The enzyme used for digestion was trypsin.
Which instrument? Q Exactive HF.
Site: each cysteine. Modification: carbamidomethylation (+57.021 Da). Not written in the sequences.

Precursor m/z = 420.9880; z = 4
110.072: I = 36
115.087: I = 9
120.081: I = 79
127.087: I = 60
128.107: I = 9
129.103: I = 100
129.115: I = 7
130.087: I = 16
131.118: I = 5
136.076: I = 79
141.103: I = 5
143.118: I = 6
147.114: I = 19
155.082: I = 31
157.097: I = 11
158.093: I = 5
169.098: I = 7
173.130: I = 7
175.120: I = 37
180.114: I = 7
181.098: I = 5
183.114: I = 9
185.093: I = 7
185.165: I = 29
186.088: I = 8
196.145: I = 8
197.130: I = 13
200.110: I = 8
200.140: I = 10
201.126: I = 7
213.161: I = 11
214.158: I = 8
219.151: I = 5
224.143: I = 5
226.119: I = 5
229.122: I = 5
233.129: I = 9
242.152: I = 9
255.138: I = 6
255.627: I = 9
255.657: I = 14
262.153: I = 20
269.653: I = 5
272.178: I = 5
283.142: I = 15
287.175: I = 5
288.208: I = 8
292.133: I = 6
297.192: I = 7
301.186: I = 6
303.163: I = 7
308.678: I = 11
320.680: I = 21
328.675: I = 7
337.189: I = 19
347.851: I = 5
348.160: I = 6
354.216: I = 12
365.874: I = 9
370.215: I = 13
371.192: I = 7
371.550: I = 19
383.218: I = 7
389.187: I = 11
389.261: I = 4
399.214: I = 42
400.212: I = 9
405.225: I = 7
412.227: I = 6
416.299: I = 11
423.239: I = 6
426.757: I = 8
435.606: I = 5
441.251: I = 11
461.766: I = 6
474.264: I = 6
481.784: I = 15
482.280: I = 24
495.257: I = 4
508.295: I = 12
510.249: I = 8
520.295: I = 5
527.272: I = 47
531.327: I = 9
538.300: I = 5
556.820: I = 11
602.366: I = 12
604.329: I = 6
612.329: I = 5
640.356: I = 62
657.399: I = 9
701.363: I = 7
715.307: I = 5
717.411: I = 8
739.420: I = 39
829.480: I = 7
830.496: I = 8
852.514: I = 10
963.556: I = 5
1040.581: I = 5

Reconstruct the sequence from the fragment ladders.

For the precursor at m/z 420.9880 in charge state 4+, the neutral mass is 1679.923 Da.

y ions, from the C-terminus, starting at water plus a proton (19.018):
y1 175.120: +156.102 = R
y2 262.153: +87.033 = S
y3 399.214: +137.061 = H
y4 527.272: +128.058 = Q
y5 640.356: +113.084 = L/I
y6 739.420: +99.064 = V
y7 852.514: +113.094 = L/I
Remainder from the last y ion to MH+: 828.42 = a gap, not read here

We read the b series from the N-terminus, starting from a proton (1.007):
b2 155.082: +154.075 = perhaps G + P (order unknown)
b3 226.119: +71.037 = A
b4 354.216: +128.097 = K
b5 441.251: +87.035 = S
b6 538.300: +97.049 = P
b7 701.363: +163.063 = Y

b 701.363 plus y 852.514 differs from the neutral mass plus two protons by 128.06 = Q

From these steps alone: (154.075 Da)AKSPYQLVLQHSR. Each L may be isoleucine.

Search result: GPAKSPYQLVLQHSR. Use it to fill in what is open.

The gap of 154.075 is GP, calculated 154.074.
The whole peptide comes to 1679.911 Da, against 1679.923 measured.

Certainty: very high
Fragment ions: immonium H = 110.072, a2 = 127.087, immonium R = 129.115, immonium Y = 136.076, b2 = 155.082, SP-CO internal = 157.097, y1-NH3 = 158.093, b4-NH3++ = 169.098, y1 = 175.120, SP internal = 185.093, LV-CO internal = 185.165, y3++ = 200.110, AK internal = 200.140, LV internal = 213.161, QL-CO internal = 214.158, b3 = 226.119, QL internal = 242.152, y4-NH3++ = 255.627, y2 = 262.153, b6++ = 269.653, AKS internal = 287.175, YQ internal = 292.133, PAK internal = 297.192, y5++ = 320.680, b4-NH3 = 337.189, b4 = 354.216, y6++ = 370.215, y3 = 399.214, b5-H2O = 423.239, y7++ = 426.757, b5 = 441.251, y8-H2O++ = 481.784, y8-NH3++ = 482.280, y4-NH3 = 510.249, b6-H2O = 520.295, y4 = 527.272, b6 = 538.300, y10-NH3++ = 612.329, y5 = 640.356, b7 = 701.363, y6 = 739.420, y7 = 852.514